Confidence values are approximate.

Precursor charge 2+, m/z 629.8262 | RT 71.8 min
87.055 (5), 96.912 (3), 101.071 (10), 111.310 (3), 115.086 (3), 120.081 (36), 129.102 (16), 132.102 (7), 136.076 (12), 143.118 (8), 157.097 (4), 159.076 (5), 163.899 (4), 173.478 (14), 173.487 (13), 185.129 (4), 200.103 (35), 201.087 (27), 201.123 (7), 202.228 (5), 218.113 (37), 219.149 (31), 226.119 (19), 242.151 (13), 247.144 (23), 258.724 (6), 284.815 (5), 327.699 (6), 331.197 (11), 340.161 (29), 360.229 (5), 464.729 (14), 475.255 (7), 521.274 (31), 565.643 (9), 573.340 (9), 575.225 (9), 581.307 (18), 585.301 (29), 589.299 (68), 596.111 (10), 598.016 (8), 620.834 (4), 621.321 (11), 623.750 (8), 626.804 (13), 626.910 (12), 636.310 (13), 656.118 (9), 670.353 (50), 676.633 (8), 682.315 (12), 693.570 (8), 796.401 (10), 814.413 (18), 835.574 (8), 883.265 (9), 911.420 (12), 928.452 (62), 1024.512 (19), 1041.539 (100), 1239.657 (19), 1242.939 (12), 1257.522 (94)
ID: FVIDNPQNIQA
Conf.: 0.99
Theoretical neutral mass: 1257.6354 Da
Precursor error: +2.0 ppm
Matched intensity: 57%
Bonds covered: 7 of 10
Measured neutral mass: 1257.638 Da
Interpreted peaks:
- 87.055: immonium N
- 101.071: immonium Q
- 120.081: immonium F
- 200.103: y2-H2O
- 201.087: y2-NH3
- 218.113: y2
- 219.149: a2
- 226.119: PQ internal
- 242.151: IQ internal
- 247.144: b2
- 331.197: y3
- 340.161: NPQ internal
- 360.229: b3
- 475.255: b4
- 581.307: PQNIQ internal
- 589.299: b5
- 670.353: y6
- 796.401: b7-H2O
- 814.413: b7
- 911.420: b8-NH3
- 928.452: b8
- 1024.512: b9-NH3
- 1041.539: b9

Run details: The sample is from Homo sapiens. Sample conditions: run type: fraction series; strain: SK-N-MC expressing HLA-A*02:01; material: cells; health: Ewing sarcoma; treatment: untreated; extract: HLA class I peptides (bb7.2 immunoprecipitation); fraction: 9. The spectra come from peptides that were not subjected to protease digestion. Spectra from Orbitrap Fusion.